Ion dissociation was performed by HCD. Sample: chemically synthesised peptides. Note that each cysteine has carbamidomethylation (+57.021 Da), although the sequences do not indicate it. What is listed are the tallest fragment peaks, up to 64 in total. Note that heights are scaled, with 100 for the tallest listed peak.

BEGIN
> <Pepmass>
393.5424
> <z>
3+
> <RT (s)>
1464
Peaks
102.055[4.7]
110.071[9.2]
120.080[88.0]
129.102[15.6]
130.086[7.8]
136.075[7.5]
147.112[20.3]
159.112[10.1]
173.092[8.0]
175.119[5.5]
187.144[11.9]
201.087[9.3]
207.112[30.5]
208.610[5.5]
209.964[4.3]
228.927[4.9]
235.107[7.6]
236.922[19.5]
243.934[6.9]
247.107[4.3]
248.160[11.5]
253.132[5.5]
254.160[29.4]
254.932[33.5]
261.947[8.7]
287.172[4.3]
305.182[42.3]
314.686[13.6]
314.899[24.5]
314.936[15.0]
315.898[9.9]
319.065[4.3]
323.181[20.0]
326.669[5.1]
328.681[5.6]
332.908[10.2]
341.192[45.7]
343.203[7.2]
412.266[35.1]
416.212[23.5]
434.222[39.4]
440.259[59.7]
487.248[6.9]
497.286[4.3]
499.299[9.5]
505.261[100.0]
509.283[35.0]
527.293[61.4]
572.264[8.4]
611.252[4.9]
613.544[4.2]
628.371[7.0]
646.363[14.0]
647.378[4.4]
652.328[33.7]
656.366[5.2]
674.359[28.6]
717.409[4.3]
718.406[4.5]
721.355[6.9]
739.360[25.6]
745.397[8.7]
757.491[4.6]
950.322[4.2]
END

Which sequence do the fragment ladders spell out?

For precursor m/z 393.5424 and charge 3+: neutral mass 1177.605 Da.

y series read C-terminus first; origin at water plus a proton (19.018):
y1 147.112: +128.094 = K
y2 248.160: +101.048 = T
y3 305.182: +57.022 = G
y4 434.222: +129.040 = E
y5 505.261: +71.039 = A
y6 652.328: +147.067 = F
y7 739.360: +87.032 = S
Step from the last y ion to MH+: 439.25 = a gap of unknown composition

Reading from the N-terminal end, the b series starts at a proton (1.007):
b2 254.160: +253.153 = maybe P + R; order not shown
b3 341.192: +87.032 = S
b4 440.259: +99.067 = V
b5 527.293: +87.034 = S
b6 674.359: +147.066 = F
b7 745.397: +71.038 = A

That gives <gap 253.153>SVSFAEGTK; these steps do not settle the rest.

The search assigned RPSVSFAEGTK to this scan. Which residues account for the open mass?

RP weighs 253.154, for the gap of 253.153.
Total: 1177.609 Da calculated, 1177.605 Da from the precursor.

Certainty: very high
What each peak is:
102.055: imm E
120.080: imm F
129.102: y1-H2O+
130.086: y1-NH3+
147.112: y1+
173.092: int(AE-CO)
201.087: int(AE)
207.112: int(SF-CO)
208.610: y4-H2O++
235.107: int(SF)
248.160: y2+
253.132: y5++
254.160: b2+
287.172: y3-H2O+
305.182: y3+
323.181: b3-H2O+
326.669: y6++
328.681: b6-H2O++
341.192: b3+
412.266: a4+
416.212: y4-H2O+
434.222: y4+
440.259: b4+
487.248: y5-H2O+
499.299: a5+
505.261: y5+
509.283: b5-H2O+
527.293: b5+
646.363: a6+
652.328: y6+
674.359: b6+
721.355: y7-H2O+
739.360: y7+
745.397: b7+